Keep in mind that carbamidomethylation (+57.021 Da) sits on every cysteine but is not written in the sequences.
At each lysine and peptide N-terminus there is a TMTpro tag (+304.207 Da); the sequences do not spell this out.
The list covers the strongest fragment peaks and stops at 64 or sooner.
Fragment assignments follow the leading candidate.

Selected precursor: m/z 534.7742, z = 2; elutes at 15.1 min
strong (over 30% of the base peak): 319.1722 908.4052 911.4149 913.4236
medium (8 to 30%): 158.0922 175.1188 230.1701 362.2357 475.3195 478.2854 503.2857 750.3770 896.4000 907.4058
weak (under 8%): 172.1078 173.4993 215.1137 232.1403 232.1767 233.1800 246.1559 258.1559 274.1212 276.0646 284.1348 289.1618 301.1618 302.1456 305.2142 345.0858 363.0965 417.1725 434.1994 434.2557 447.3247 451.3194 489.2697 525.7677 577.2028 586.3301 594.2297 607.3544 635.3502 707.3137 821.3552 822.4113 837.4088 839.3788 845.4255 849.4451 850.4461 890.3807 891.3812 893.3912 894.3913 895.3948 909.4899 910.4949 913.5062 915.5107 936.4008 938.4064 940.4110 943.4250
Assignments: y1 +R at 175.12, y2 +G at 232.14, y3 +S at 319.17, y4 +D at 434.20, y5 +C at 594.23, y6 +I at 707.31, b1 +G at 362.24, b2 +I at 475.32, b3 +C at 635.35, b4 +D at 750.38, b5 +S at 837.41, y1-NH3 at 158.09, y2-NH3 at 215.11, y3-H2O at 301.16, y3-NH3 at 302.15, y4-NH3 at 417.17, y5-NH3 at 577.20, a2 at 447.32, a3 at 607.35, prec-H2O 2+ at 525.77, internal IC at 274.12, internal CD at 276.06, internal CDS-H2O at 345.09, internal CDS at 363.10, whole tag at 305.21
Rank 1: GICDSGR
ID confidence: very strong
Other possibilities: none close
Elemental formula: C36[13C]7H74N12[15N]2O15S
Calculated monoisotopic mass: 1067.5354 Da
Precursor error: -1.5 ppm
Share of listed intensity explained: 51%
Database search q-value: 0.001
Taxon: Rattus norvegicus
Residues whose order the peaks leave open: none

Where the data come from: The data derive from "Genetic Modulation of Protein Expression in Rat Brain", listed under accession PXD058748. The sample derives from Rattus norvegicus. Conditions of this sample: material: whole brain. Protein digestion was performed with trypsin. Recorded with HCD fragmentation (instrument: Orbitrap Fusion).